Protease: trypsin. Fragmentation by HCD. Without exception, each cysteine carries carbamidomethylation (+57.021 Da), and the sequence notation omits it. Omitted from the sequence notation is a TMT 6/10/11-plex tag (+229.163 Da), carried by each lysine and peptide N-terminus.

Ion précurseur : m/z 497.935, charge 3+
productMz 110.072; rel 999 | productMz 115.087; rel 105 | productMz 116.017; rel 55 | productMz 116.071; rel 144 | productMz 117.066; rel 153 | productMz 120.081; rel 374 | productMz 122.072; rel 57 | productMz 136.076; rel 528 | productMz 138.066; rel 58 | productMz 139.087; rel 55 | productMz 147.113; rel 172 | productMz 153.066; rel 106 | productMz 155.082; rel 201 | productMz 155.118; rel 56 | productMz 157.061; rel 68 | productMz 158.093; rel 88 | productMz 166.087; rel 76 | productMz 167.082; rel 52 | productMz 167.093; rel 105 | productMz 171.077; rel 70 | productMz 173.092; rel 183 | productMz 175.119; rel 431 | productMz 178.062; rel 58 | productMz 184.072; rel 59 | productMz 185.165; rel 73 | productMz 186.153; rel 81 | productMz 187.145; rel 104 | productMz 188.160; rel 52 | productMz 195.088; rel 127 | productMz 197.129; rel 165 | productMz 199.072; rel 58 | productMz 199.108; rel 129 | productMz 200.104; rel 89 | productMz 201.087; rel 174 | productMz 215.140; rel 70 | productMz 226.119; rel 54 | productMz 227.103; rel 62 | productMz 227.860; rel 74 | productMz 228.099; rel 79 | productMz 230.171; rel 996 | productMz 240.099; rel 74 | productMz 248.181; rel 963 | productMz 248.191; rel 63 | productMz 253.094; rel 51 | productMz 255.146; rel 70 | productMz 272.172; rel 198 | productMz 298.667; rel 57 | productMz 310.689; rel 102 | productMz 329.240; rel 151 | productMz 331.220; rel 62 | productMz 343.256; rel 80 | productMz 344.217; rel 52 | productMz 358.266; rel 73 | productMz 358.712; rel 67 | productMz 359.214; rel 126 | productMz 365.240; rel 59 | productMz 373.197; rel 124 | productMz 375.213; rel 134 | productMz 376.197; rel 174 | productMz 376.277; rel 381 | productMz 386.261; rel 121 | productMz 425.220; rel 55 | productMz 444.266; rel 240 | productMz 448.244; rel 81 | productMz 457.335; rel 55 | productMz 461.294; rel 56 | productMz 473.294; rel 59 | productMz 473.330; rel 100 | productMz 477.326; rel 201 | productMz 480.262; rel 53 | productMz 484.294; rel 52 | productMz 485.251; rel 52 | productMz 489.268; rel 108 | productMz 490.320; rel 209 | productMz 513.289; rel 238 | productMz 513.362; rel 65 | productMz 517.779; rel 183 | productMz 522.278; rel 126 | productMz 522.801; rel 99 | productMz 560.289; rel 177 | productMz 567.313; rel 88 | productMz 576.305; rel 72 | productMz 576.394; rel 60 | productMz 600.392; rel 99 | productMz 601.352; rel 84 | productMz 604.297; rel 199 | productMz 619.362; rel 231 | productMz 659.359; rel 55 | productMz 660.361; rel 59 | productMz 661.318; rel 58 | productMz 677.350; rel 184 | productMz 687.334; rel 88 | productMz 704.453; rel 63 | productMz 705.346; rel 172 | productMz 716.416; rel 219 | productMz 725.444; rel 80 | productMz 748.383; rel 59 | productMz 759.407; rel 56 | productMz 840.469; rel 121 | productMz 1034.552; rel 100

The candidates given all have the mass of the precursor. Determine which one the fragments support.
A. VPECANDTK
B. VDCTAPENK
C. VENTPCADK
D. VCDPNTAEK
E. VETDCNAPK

B fits best.

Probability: 0.99
What each peak is:
- 230.171: cleaved tag
- 329.240: b1
- 358.266: y1-H2O
- 358.712: y4 2+
- 376.277: y1
- 444.266: b2
- 473.294: y2-NH3
- 490.320: y2
- 576.305: a3
- 601.352: y3-H2O
- 604.297: b3
- 619.362: y3
- 677.350: a4
- 687.334: b4-H2O
- 705.346: b4
- 716.416: y4